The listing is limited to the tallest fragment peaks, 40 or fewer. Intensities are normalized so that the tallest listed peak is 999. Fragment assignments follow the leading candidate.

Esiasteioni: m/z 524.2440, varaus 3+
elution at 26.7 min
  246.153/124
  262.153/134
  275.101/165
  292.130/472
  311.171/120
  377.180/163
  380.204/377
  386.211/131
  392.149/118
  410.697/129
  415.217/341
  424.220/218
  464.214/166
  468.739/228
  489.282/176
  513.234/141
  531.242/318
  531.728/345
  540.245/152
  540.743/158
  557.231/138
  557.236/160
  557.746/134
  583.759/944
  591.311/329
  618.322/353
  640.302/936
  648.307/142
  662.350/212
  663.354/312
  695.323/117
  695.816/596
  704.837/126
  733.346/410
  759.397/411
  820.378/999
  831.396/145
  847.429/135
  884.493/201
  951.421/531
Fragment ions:
y2 +AR	246.153
y4 +DK	489.282
y5 +E	618.322
y6 +D	733.346
y7 +S	820.378
y7²⁺	410.697
y8 +M	951.421
y9²⁺ +Q	540.245
y10²⁺ +S	583.759
y11²⁺ +I	640.302
b2 +YQ	292.130
y9-H2O²⁺	531.242
y9-NH3²⁺	531.728
y12-H2O²⁺	695.323
y12-NH3²⁺	695.816
b2-NH3	275.101
y9²⁺ isotope	540.743
Shortlist:
  YQISQMSDEDKAR, probability 99%
Molecular formula: C64H103N19O25S
Precursor mass error: +0.5 ppm
Cleavages seen: 9 of 12
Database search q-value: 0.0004
Source protein: SusD/RagB family nutrient-binding outer membrane lipoprotein (E1J06_18920, A0A4R4HEP0)
Neutral mass: 1569.710 Da

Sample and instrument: Species of origin: Phocaeicola dorei CL02T00C15. The sample: strain: CL02T00C15; medium: SAB+ broth. Digestion enzyme: trypsin. Instrument | timsTOF Pro.